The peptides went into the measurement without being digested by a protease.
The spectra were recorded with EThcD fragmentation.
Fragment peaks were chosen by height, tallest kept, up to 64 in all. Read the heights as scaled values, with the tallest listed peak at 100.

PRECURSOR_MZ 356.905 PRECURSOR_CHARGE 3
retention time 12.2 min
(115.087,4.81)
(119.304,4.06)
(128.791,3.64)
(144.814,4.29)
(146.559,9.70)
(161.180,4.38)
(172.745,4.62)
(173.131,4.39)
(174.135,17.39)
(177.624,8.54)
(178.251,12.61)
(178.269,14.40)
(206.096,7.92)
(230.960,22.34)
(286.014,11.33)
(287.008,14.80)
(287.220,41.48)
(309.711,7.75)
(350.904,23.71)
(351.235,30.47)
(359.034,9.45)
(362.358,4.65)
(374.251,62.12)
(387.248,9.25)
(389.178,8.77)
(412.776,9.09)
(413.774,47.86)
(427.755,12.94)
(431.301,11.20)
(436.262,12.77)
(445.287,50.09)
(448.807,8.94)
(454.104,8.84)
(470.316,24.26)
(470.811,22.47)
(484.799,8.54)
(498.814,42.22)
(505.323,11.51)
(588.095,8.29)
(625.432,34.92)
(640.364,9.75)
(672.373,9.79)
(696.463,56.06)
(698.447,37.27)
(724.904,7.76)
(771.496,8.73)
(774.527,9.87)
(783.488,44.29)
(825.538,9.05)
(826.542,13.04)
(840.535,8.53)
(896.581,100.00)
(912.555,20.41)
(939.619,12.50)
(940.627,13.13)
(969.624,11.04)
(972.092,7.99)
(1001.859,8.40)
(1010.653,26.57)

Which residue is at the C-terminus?
Lysine, written K.

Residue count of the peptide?
9 amino acid residues.

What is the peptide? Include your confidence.
RLSARPKLK
P(correct): 99%
Not ruled out: none close

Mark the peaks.
174.135 c1, 287.220 c2, 350.904 precursor-H2O(3+), 351.235 precursor-NH3(3+), 374.251 c3, 413.774 c7(2+), 445.287 c4, 470.316 c8(2+), 625.432 z5, 696.463 z6, 698.447 c6, 783.488 z7, 826.542 c7, 896.581 z8, 939.619 c8, 940.627 c8 M+1

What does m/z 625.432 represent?
m/z 625.432 corresponds to z5, i.e. the last 5 residues (RPKLK), charge 1+.

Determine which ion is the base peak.
Peak m/z 896.581 -> z8: the last 8 residues (LSARPKLK), charge 1+.